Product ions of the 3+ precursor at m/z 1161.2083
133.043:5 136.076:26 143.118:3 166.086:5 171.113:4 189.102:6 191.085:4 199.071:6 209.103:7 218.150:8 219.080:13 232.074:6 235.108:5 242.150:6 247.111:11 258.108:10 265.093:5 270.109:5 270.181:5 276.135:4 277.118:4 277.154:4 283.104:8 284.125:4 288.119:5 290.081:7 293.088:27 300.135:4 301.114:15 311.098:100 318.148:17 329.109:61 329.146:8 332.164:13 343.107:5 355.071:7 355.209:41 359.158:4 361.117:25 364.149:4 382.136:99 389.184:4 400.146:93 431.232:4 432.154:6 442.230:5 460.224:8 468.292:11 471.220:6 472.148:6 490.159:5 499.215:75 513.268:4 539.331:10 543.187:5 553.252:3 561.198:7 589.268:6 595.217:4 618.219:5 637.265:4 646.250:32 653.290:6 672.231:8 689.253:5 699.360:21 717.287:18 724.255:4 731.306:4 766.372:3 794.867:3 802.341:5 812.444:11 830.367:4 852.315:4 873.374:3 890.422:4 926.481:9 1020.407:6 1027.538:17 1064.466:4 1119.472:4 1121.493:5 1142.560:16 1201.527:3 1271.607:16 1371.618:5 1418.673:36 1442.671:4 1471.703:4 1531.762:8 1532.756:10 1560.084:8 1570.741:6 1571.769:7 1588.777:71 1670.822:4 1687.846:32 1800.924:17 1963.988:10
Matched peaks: 133.043 imm(C(cam)) | 136.076 imm(Y) | 218.150 y2 | 258.108 b2 | 270.181 internal-LVG | 329.146 internal-QEA | 343.107 internal-EAC[+57.0215]-H2O | 355.209 y3 | 361.117 internal-EAC[+57.0215] | 364.149 internal-EAY | 389.184 internal-SAVM | 432.154 internal-AC[+57.0215]EA | 442.230 internal-ALQE | 468.292 y4 | 490.159 internal-EAC[+57.0215]E | 539.331 y5 | 699.360 y6 | 812.444 y7 | 926.481 y8 | 1027.538 y9 | 1142.560 y10 | 1271.607 y11 | 1418.673 y12 | 1531.762 y13 | 1532.756 y13 isotope | 1588.777 y14 | 1670.822 y15-NH3 | 1687.846 y15 | 1800.924 y16 | 1963.988 y17
Hits: {"[+42.0106]-QSSAVMALQEAC[+57.0215]EAYLVGLFEDTNLC[+57.0215]AIHAK": "highly likely, 90%"}
PTMs: acetylation on the N-terminus, carbamidomethylation on C12 and carbamidomethylation on C26 | Formula: C150H237N39O50S3 | Monoisotopic mass: 3480.6364 Da | Share of listed intensity explained: 35% | Bonds covered: 17 of 30

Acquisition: The origin of the sample is Homo sapiens. Experimental condition: clinical group: histologically normal; time: fetal; material: heart; extract: SDS-PAGE gel protein fractionation; method: gel fractionation, LTQ Orbitrap Velos; fraction: 22. MS2 fragmentation method: HCD.